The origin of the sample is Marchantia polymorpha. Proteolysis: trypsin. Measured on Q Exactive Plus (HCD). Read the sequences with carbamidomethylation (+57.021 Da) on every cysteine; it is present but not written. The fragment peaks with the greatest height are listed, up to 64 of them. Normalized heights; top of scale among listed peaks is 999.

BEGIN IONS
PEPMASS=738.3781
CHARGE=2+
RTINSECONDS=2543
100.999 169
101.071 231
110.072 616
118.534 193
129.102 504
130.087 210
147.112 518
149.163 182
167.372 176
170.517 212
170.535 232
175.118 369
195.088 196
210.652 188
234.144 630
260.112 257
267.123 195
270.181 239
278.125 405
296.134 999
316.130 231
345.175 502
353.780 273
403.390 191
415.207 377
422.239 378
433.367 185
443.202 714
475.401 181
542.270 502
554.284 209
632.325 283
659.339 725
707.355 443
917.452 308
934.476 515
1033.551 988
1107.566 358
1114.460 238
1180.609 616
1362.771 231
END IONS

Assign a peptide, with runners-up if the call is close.
ASHFVQVSSAVESK, 0.99

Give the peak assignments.
y1 147.112; y2 234.144; y7 707.355; y9 934.476; y10 1033.551; y11 1180.609; y12++ 659.339; b3 296.134; b4 443.202; b5 542.270; y1-H2O 129.102; y1-NH3 130.087; y3-H2O 345.175; y9-NH3 917.452; b3-H2O 278.125; a4 415.207; Q immonium 101.071; H immonium 110.072

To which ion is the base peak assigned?
The peak at m/z 296.134 is the ion b3, which here means the first 3 residues (ASH), charge 1+.

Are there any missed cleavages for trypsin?
Zero missed sites.

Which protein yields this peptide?
Senescence regulator (AXG93_2269s1060, A0A176VLC8), residues 423 to 436 (shared; other genes: 1).

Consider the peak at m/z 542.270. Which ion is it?
That peak, m/z 542.270, is b5: the first 5 residues (ASHFV), charge 1+.